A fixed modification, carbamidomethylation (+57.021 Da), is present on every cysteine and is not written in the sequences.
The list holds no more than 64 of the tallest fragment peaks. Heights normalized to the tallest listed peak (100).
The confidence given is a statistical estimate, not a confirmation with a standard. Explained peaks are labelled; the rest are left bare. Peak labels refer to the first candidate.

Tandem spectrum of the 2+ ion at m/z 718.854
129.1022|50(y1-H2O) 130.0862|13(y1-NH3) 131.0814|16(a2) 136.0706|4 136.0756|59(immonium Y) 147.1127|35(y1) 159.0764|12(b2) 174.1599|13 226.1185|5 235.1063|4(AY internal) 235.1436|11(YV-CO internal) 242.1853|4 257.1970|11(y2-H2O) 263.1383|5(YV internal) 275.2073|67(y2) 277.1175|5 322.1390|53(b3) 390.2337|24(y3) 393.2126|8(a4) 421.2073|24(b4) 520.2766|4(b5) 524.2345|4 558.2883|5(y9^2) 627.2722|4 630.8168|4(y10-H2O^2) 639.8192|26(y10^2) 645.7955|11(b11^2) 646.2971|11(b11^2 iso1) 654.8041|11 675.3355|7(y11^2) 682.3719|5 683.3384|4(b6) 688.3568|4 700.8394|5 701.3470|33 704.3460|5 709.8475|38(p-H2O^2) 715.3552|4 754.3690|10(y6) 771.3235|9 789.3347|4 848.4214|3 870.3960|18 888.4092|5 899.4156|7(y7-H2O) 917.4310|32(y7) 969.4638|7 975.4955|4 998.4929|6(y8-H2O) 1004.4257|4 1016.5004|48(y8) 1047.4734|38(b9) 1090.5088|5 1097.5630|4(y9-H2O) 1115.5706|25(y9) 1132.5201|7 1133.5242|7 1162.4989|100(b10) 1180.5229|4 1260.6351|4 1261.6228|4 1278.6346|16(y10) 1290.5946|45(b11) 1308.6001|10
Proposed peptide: SAYVVYNLDDKK, carrying a sodium ion in place of a proton (+21.982 Da) at an undetermined site (prob. 0.90)
Protein's organism: Candida albicans

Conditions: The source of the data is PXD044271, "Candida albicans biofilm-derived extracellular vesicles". The sample comes from Candida albicans. Sample details: strain: SC5314; material: biofilm-derived extracellular vesicles; medium: RPMI 1640 with HEPES; time: 48 h biofilm growth. The protein sample was treated with trypsin for digestion. For these measurements the instrument was Q Exactive HF.